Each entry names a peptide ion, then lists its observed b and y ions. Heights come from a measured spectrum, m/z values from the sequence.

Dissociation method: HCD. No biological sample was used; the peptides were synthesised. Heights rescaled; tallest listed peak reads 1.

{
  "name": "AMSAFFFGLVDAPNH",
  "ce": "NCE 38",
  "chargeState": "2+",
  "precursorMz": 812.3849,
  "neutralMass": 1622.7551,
  "msms": [[156.077,0.991,"y1"],[203.085,0.226,"b2"],[270.120,0.188,"y2"],[290.117,0.228,"b3"],[361.154,0.040,"b4"],[367.172,1.000,"y3"],[438.210,0.393,"y4"],[508.222,0.051,"b5"],[553.237,0.155,"y5"],[652.305,0.131,"y6"],[765.389,0.047,"y7"],[822.410,0.165,"y8"],[969.479,0.124,"y9"],[1116.547,0.093,"y10"]]
}

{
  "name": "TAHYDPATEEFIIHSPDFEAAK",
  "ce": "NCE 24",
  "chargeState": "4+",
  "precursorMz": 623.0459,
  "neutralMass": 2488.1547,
  "msms": [[147.113,0.136,"y1"],[173.092,0.313,"b2"],[429.193,0.417,"b8 2+"],[493.714,0.362,"b9 2+"],[501.238,0.317,"y9 2+"],[544.935,0.080,"y14 3+"],[557.780,0.526,"y10 2+"],[614.322,0.804,"y11 2+"],[687.856,0.792,"y12 2+"],[752.378,0.779,"y13 2+"],[777.378,0.154,"y7"],[816.899,1.000,"y14 2+"],[857.379,0.548,"b8"],[864.410,0.223,"y8"],[986.421,0.174,"b9"],[1001.469,0.159,"y9"],[1115.464,0.112,"b10"]]
}

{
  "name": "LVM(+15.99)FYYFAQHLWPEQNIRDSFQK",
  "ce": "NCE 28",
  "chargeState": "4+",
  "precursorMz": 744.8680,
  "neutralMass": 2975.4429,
  "msms": [[147.113,0.411,"y1"],[213.160,0.693,"b2"],[360.195,0.627,"b3"],[507.264,0.104,"b4"],[509.272,0.245,"y4"],[568.296,0.142,"y9 2+"],[666.338,0.222,"y16 3+"],[670.327,0.140,"b5"],[681.344,1.000,"y11 2+"],[715.352,0.464,"b11 2+"],[715.361,0.464,"y17 3+"],[769.715,0.500,"y18 3+"],[774.384,0.707,"y12 2+"],[824.069,0.582,"y19 3+"],[830.926,0.255,"y13 2+"],[873.092,0.555,"y20 3+"],[899.455,0.452,"y14 2+"],[901.434,0.303,"b21 3+"],[922.104,0.494,"y21 3+"],[1072.537,0.504,"y17 2+"],[1154.069,0.327,"y18 2+"],[1361.681,0.440,"y11"]]
}

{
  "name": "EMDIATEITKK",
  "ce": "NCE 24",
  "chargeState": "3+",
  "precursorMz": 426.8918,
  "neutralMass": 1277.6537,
  "msms": [[147.113,0.092,"y1"],[245.173,0.021,"y4 2+"],[261.090,0.007,"b2"],[275.208,0.032,"y2"],[309.695,0.031,"y5 2+"],[360.219,0.247,"y6 2+"],[376.117,0.012,"b3"],[376.255,0.091,"y3"],[395.737,1.000,"y7 2+"],[452.279,0.241,"y8 2+"],[489.201,0.007,"b4"],[489.340,0.141,"y4"],[509.793,0.876,"y9 2+"],[560.238,0.004,"b5"],[575.313,0.070,"y10 2+"],[618.382,0.186,"y5"],[719.430,0.182,"y6"],[790.467,0.309,"y7"]]
}